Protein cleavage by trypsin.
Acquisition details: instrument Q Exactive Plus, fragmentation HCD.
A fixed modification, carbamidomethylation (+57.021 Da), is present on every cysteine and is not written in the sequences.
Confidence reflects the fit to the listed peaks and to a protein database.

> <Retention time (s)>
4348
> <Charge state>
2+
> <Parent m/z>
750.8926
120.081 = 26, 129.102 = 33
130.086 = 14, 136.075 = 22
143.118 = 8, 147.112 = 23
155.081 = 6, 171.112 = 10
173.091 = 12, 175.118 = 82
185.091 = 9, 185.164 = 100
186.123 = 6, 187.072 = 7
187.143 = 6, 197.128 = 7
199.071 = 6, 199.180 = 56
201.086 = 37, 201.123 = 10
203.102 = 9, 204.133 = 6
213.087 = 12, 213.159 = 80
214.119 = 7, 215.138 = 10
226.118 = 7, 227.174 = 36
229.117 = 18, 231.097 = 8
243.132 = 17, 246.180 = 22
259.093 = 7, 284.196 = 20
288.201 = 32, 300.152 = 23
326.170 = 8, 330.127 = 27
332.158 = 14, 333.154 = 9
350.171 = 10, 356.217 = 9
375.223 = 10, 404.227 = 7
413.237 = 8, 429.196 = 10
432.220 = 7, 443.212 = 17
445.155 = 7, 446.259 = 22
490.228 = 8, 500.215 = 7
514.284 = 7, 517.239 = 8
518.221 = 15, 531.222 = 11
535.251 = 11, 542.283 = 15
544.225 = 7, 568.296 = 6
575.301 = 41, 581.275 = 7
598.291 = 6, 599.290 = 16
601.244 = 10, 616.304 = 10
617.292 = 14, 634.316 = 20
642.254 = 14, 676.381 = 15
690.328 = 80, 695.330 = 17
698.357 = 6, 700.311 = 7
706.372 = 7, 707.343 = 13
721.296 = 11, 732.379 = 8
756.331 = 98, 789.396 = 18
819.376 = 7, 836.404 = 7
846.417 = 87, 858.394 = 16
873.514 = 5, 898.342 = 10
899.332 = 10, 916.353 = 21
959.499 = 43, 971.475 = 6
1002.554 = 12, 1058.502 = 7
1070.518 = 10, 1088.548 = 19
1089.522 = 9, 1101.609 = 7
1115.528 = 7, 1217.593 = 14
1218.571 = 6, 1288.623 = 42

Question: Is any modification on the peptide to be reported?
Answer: Yes, namely deamidation on Q5 and deamidation on N9.

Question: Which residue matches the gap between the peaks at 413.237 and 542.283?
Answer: The interval measures 129.046 and matches glutamine (Q) with deamidation, residue mass 129.043.

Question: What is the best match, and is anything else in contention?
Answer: IVAEQ[+0.9840]LGVN[+0.9840]EAEVK
Estimated confidence: 99%

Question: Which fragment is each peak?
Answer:
y1 147.112
y2 246.180
y3 375.223
y4 446.259
y5 575.301
y6 690.328
y7 789.396
y8 846.417
y9 959.499
y10 1088.548
y11 1217.593
y12 1288.623
b2 213.159
b3 284.196
b4 413.237
b5 542.283
y1-H2O 129.102
y1-NH3 130.086
a2 185.164
a5 514.284
internal-VAE 300.152
internal-AEQ[+0.9840] 330.127
internal-VAEQ[+0.9840] 429.196
internal-AEQ[+0.9840]L 443.212
internal-N[+0.9840]EAE 445.155

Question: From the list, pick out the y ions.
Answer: y1, y2, y3, y4, y5, y6, y7, y8, y9, y10, y11 and y12.

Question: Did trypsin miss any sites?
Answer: No, none.

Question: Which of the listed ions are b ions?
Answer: b2, b3, b4 and b5.

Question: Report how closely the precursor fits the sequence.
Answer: Taking 750.8932 as the calculated m/z, the error equals -0.8 ppm.